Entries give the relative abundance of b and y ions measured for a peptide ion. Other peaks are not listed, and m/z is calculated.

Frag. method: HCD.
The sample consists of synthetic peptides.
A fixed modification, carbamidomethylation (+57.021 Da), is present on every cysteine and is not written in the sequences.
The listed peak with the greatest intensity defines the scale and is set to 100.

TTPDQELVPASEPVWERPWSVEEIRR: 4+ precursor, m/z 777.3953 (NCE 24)
203.103 9 b2+
543.241 1 b5+
613.660 6 y14+++
672.284 2 b6+
709.364 1 y17+++
741.715 100 y18+++
774.738 26 y19+++
785.368 2 b7+
812.432 15 y20+++
855.447 10 y21+++
884.436 3 b8+
898.133 6 y22+++
919.987 3 y14++
936.475 6 y23+++
968.826 31 y24+++
1028.024 1 y16++
1112.069 8 y18++

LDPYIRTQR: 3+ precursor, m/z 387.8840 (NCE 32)
175.119 9 y1+
229.118 7 b2+
337.209 8 y5++
404.225 4 y3+
418.741 29 y6++
467.267 100 y7++
524.780 2 y8++

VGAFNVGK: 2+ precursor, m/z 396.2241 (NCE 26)
147.113 2 y1+
157.097 20 b2+
204.134 7 y2+
228.134 4 b3+
303.203 6 y3+
318.179 1 y6++
417.246 8 y4+
489.246 6 b5+
564.314 16 y5+
635.351 25 y6+
692.373 100 y7+

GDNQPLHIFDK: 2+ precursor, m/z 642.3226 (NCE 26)
147.113 10 y1+
173.056 8 b2+
262.140 13 y2+
287.099 11 b3+
409.208 18 y3+
415.157 13 b4+
435.248 3 y7++
499.277 3 y8++
522.292 11 y4+
556.298 26 y9++
613.812 5 y10++
625.294 10 b6+
659.351 13 y5+
762.353 8 b7+
772.435 7 y6+
869.488 100 y7+
875.437 10 b8+
997.547 3 y8+
1022.505 8 b9+
1137.532 10 b10+

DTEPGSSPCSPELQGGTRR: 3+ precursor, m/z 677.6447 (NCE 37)
175.119 23 y1+
217.082 14 b2+
394.230 8 y7++
507.278 11 y9++
546.311 4 y5+
550.794 16 y10++
630.809 13 y11++
679.336 82 y12++
722.852 20 y13++
766.368 26 y14++
787.453 5 y7+
794.878 55 y15++
843.405 100 y16++
1013.549 6 y9+
1357.664 3 y12+

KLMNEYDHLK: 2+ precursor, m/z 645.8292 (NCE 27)
147.113 25 y1+
242.186 25 b2+
260.197 25 y2+
397.256 50 y3+
516.234 83 b8++
572.776 50 b9++
581.782 42 y9++
675.346 17 y5+
804.389 17 y6+
894.403 50 b7+
918.432 42 y7+
1031.462 50 b8+
1049.472 100 y8+
1144.546 33 b9+
1162.556 67 y9+

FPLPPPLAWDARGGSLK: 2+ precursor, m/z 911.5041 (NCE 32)
147.113 5 y1+
245.128 33 b2+
260.197 2 y2+
358.213 10 b3+
455.265 9 b4+
461.272 1 y5+
552.318 2 b5+
587.322 1 y11++
635.849 26 y12++
684.375 69 y13++
688.410 22 y7+
732.902 100 y14++
789.444 3 y15++
803.437 4 y8+
838.451 2 b16++
989.516 9 y9+
1060.553 8 y10+
1173.637 4 y11+
1270.690 24 y12+
1361.736 1 b12+
1367.743 33 y13+
1464.796 33 y14+
1577.880 5 y15+

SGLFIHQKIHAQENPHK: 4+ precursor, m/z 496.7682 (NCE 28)
145.061 19 b2+
147.113 8 y1+
258.145 10 b3+
284.172 2 y2+
381.224 5 y3+
405.213 2 b4+
412.206 5 y7++
443.906 1 y11+++
480.736 7 y8++
489.592 35 y12+++
495.267 2 y4+
497.269 35 b13+++
527.287 31 y13+++
537.278 2 y9++
576.309 100 y14+++
581.330 2 b10++
601.325 7 y10++
613.320 1 b16+++
614.004 75 y15+++
624.310 4 y5+
633.011 94 y16+++
665.355 12 y11++
733.884 27 y12++
745.399 2 b13++
752.369 4 y6+
790.426 8 y13++
802.421 2 b14++
823.406 8 y7+
863.960 3 y14++
960.465 2 y8+

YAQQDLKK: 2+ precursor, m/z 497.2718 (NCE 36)
147.113 75 y1+
235.108 52 b2+
275.208 33 y2+
388.292 44 y3+
415.740 7 y7++
631.377 35 y5+
759.436 47 y6+
830.473 100 y7+

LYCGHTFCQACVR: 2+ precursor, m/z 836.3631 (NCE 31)
175.119 18 y1+
274.187 6 y2+
277.155 16 b2+
434.218 11 y3+
437.185 10 b3+
494.207 3 b4+
505.255 15 y4+
589.763 30 y9++
618.274 21 y10++
619.758 1 b10++
631.266 23 b5+
633.314 17 y5+
698.289 100 y11++
732.313 16 b6+
779.821 44 y12++
793.344 40 y6+
879.382 7 b7+
940.413 69 y7+
1039.412 3 b8+
1041.460 97 y8+
1167.471 3 b9+
1178.519 23 y9+
1235.541 47 y10+
1238.508 6 b10+
1395.571 26 y11+
1398.539 2 b11+
1497.607 3 b12+